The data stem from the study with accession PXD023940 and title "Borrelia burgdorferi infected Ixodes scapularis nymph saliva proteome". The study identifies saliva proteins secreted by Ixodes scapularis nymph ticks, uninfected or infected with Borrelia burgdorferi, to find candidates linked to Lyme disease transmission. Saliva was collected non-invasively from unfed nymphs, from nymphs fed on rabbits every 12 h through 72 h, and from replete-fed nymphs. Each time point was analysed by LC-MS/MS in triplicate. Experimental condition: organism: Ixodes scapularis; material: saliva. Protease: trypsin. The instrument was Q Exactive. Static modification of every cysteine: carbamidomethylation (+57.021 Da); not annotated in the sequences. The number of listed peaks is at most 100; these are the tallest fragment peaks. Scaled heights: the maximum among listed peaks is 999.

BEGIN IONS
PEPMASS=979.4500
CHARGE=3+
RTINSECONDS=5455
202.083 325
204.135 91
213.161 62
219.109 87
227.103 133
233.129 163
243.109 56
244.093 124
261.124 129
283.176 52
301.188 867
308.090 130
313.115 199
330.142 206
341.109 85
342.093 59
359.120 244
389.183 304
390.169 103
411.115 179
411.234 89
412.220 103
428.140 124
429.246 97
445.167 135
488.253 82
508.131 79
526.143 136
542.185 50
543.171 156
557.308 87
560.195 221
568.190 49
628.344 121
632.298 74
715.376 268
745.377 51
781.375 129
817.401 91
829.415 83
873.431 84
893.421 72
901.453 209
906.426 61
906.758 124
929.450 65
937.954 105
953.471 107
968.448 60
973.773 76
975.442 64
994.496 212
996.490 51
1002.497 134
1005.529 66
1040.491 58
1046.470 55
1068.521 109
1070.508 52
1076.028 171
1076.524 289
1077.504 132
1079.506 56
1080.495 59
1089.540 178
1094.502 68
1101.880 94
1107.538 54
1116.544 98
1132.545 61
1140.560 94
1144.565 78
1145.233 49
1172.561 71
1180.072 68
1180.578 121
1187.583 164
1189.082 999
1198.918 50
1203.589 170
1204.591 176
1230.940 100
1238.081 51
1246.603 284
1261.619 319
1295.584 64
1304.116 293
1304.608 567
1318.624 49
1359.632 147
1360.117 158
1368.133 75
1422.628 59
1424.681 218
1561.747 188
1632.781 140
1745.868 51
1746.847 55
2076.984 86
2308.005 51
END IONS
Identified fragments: y2 (204.135), y3 (301.188), y4 (429.246), y5 (557.308), y6 (628.344), y7 (715.376), y8 (901.453), y9 (1002.497), y10 (1089.540), y12 (1261.619), y13 (1424.681), y14 (1561.747), y14²⁺ (781.375), y15 (1632.781), y16 (1745.868), y16²⁺ (873.431), y17²⁺ (937.954), y18²⁺ (994.496), y19²⁺ (1076.028), y20²⁺ (1140.560), y21²⁺ (1189.082), y22²⁺ (1246.603), y23²⁺ (1304.116), y24²⁺ (1368.133), b2 (202.083), b3 (330.142), b4 (445.167), b5 (560.195), y3-H2O (283.176), y4-H2O (411.234), y4-NH3 (412.220), y11-H2O (1172.561), y17-NH3²⁺ (929.450), y21-H2O²⁺ (1180.072), y21-NH3²⁺ (1180.578), y22-NH3²⁺ (1238.081), y23-NH3²⁺ (1295.584), y24-NH3²⁺ (1359.632), b3-NH3 (313.115), b4-NH3 (428.140), b5-H2O (542.185), b5-NH3 (543.171), precursor-NH3³⁺ (973.773), internal PE (227.103), internal NQ (243.109), internal QD (244.093), internal QDD (359.120), internal PEY (390.169), internal PEYLE (632.298), internal PEYLEL (745.377), y19²⁺ M+1 (1076.524), y23²⁺ M+1 (1304.608)
Best hit: SNQDDPEYLELAHYATSTWSAQQPGK, 99%
Monoisotopic mass: 2935.3260 Da | Bonds covered: 22 of 25 | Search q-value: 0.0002 | Protein: Salivary cystatin-L2 (IscW_ISCW018602, B7PKZ1) | Measured neutral mass: 2935.328 Da | Order taken from the database: S1-N2, A15-T16, G25-K26